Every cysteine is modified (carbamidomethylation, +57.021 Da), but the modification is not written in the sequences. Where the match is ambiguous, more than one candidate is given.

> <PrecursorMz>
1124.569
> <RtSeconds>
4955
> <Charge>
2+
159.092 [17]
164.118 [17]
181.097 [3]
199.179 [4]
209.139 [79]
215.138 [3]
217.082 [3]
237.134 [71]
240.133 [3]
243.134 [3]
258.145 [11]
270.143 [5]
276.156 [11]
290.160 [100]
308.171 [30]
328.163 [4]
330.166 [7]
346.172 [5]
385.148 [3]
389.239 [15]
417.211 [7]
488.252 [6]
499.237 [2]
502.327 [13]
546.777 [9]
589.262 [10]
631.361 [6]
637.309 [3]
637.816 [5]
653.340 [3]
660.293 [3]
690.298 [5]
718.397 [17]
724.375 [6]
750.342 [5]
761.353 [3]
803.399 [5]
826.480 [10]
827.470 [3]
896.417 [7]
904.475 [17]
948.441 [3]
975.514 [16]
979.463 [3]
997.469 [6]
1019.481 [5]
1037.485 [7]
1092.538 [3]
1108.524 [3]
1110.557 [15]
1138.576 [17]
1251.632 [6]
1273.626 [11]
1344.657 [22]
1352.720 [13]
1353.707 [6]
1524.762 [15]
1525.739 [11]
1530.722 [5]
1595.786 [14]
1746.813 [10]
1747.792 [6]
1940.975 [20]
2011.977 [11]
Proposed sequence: HVAPTFAGDTIYAWSEIIEK, 65% or HVAPTFAGDTIYAWSEILEK, 30%
These differ only by I and L, which have the same mass.
Precursor neutral mass: 2247.123 Da
Annotation, taking the likeliest candidate: 276.156: y2 | 389.239: y3 | 502.327: y4 | 631.361: y5 | 718.397: y6 | 904.475: y7 | 975.514: y8 | 1138.576: y9 | 1352.720: y11 | 1524.762: y13 | 1595.786: y14 | 1940.975: y17 | 2011.977: y18 | 237.134: b2 | 308.171: b3 | 653.340: b6 | 724.375: b7 | 896.417: b9 | 997.469: b10 | 499.237: b10(2+) | 1110.557: b11 | 1273.626: b12 | 637.309: b12(2+) | 1344.657: b13 | 1530.722: b14 | 1746.813: b16 | 258.145: y2-H2O | 290.160: b3-H2O | 979.463: b10-H2O | 1092.538: b11-H2O | 546.777: b11-H2O(2+) | 209.139: a2 | 215.138: int(TI) | 217.082: int(DT) | 243.134: int(EI) | 270.143: int(APT) | 330.166: int(DTI) | 417.211: int(APTF) | 589.262: int(PTFAGD) | 159.092: immonium W

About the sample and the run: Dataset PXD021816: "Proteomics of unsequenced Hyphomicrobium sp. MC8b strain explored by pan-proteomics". Taxonomy: Hyphomicrobium sp. MC8b. Differential label-free shotgun proteomics of the unsequenced dichloromethane-degrading bacterium Hyphomicrobium sp. MC8b grown with dichloromethane or methanol as sole carbon source (five biological replicates each in the study), searched against a pan-proteome database of 13 Hyphomicrobium genomes. The aim was to identify proteins needed for dichloromethane degradation, notably the DcmA dehalogenase. Recorded for this sample: strain: MC8b; material: cells; medium: mineral minimal medium; time: exponential phase; genome: PRJEB40967. Enzymatic digestion was performed using trypsin. Instrument for these spectra: Q Exactive HF.